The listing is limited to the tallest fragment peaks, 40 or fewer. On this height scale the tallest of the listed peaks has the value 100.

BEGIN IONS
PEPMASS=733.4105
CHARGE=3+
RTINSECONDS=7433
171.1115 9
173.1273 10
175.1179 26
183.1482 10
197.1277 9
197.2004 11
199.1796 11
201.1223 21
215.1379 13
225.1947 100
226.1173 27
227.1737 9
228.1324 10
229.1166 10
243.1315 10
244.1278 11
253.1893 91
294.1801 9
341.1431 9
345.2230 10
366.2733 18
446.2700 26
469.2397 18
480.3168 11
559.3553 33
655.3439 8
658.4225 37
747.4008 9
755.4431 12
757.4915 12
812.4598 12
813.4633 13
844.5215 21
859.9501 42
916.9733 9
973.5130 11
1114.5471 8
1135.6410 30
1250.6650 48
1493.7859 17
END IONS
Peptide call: [+26.0157]-ILLNPQDKDGSFSVVITGLR
Assignment confidence: 0.85
Mods: an acetaldehyde adduct on the N-terminus; Matched intensity: 83%; Bonds covered: 13 of 19; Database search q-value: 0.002; Source protein: Polymeric immunoglobulin receptor (PIGR, P01833); Residues: 297-316; Organism: Homo sapiens; Precursor neutral mass: 2197.210 Da; Residues the ladder does not order: I1-L2, P5-Q6, D7-K8, G10-F12, G18-L19
Marked peaks: {"int(GL)": 171.11, "y1+": 175.12, "int(IT-H2O)": 197.13, "int(LL-CO)": 199.18, "int(IT)": 215.14, "a2+": 225.19, "int(PQ)": 226.12, "int(LL)": 227.17, "int(LN)": 228.13, "int(DK)": 244.13, "b2+": 253.19, "int(PQD)": 341.14, "y3+": 345.22, "b3+": 366.27, "y4+": 446.27, "int(PQDK)": 469.24, "b4+": 480.32, "y5+": 559.36, "y6+": 658.42, "y14++": 747.40, "y7+": 757.49, "y8+": 844.52, "y16++": 859.95, "y17++": 916.97, "y18++": 973.51, "y11+": 1135.64, "y12+": 1250.67, "y14+": 1493.79}

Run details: Derived from Homo sapiens. Experimental condition: material: dental calculus (archaeological). Protease: trypsin. Peptides were fragmented with HCD and the spectra were recorded on Q Exactive Plus.